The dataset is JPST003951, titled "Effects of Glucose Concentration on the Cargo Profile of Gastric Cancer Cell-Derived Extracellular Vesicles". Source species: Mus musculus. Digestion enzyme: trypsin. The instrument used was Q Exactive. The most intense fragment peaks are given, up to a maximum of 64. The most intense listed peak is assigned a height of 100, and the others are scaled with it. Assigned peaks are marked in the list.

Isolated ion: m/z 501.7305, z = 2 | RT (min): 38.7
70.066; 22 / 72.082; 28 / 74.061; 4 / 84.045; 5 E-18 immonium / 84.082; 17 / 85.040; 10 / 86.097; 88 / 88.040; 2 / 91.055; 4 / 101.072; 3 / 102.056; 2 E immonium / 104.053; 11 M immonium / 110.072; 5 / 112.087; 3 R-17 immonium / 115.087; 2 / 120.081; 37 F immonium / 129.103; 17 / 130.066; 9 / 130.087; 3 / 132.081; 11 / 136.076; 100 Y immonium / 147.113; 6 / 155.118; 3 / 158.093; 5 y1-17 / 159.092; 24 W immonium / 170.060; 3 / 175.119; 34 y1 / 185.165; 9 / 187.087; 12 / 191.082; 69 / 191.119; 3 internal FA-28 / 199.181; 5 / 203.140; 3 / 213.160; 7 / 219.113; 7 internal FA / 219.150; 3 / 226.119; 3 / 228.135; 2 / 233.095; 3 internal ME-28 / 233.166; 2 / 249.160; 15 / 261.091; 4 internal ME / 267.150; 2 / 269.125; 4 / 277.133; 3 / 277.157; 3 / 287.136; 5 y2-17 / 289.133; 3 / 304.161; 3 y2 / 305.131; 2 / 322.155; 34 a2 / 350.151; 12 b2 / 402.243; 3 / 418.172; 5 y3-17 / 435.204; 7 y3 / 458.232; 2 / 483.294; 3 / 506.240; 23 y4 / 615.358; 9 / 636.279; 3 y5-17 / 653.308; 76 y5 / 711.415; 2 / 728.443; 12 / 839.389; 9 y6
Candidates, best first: {"YWFAMER": 0.99}
Modified residues: none | Precursor error: +3.5 ppm | Matched intensity: 50% | Bond coverage: 6 of 6 | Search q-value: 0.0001 | From protein: V-type proton ATPase subunit S1 (Atp6ap1, Q9R1Q9) | Protein positions: 332-338 | Species: Mus musculus | Measured neutral mass: 1001.446 Da